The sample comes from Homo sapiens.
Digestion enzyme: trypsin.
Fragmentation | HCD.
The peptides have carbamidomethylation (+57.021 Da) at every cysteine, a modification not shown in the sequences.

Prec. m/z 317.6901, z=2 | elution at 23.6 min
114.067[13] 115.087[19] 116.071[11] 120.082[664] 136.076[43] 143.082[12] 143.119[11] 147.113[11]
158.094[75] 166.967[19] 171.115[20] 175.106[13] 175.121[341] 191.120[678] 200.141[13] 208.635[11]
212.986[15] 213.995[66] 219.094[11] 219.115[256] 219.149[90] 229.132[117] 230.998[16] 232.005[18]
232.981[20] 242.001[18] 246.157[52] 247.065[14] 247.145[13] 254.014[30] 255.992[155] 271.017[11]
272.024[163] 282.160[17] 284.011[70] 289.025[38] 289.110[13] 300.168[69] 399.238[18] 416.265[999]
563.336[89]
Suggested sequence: AFVAAR, 80%
Measured neutral mass: 633.366 Da
Assignments:
416.265,y4
191.120,a2
120.082,immonium F
175.121,y1
219.115,b2
229.132,y2-NH3
219.149,internal FV-CO
563.336,y5
158.094,y1-NH3
246.157,y2
171.115,internal VA
115.087,internal AA-CO
399.238,y4-NH3
247.145,internal FV
143.082,internal AA
143.119,internal VA-CO
208.635,y4++